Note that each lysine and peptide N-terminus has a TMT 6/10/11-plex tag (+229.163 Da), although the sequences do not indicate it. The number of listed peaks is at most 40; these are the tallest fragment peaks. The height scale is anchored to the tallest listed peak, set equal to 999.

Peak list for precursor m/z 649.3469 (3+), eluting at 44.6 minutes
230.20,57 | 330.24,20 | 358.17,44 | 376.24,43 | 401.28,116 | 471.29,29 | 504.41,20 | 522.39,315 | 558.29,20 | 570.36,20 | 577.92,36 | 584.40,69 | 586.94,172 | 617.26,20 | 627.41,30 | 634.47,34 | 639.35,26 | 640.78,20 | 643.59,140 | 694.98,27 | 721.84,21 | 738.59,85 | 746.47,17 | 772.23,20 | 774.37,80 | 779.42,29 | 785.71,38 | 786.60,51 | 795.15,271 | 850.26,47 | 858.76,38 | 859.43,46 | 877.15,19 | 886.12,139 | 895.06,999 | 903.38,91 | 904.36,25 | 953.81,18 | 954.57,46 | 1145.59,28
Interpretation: QLSSEELEQFQK and a sodium ion in place of a proton (+21.982 Da), position not fixed by the fragments
Estimated confidence: 90%
Species: Homo sapiens
Observed mass: 1945.019 Da
Fragment ions: 376.24 is y1 +K; 504.41 is y2 +Q; 779.42 is y4 +QF; 522.39 is y6++ +LE[Cation:Na]; 586.94 is y7++ +E; 694.98 is y9++ +SE; 738.59 is y10++ +S; 795.15 is y11++ +L; 358.17 is b1 +Q; 471.29 is b2 +L; 558.29 is b3 +S; 774.37 is b5 +SE; 903.38 is b6 +E; 584.40 is b8++ +LE[Cation:Na]; 721.84 is b10++ +QF; 577.92 is y7-H2O++; 627.41 is b4-H2O; 639.35 is b9-H2O++; 330.24 is a1; 643.59 is p-H2O+++; 904.36 is b6 M+1

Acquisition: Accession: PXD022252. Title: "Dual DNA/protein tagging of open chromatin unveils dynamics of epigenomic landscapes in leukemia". The origin of the sample is Homo sapiens. Conditions of this sample: material: nuclear lysate; extract: streptavidin enrichment of biotin-tagged chromatin proteins. Protease: trypsin. The mass spectrometer used was LTQ Orbitrap, with CID as the fragmentation method. Fragment masses are of low resolution, good to about 0.5 m/z.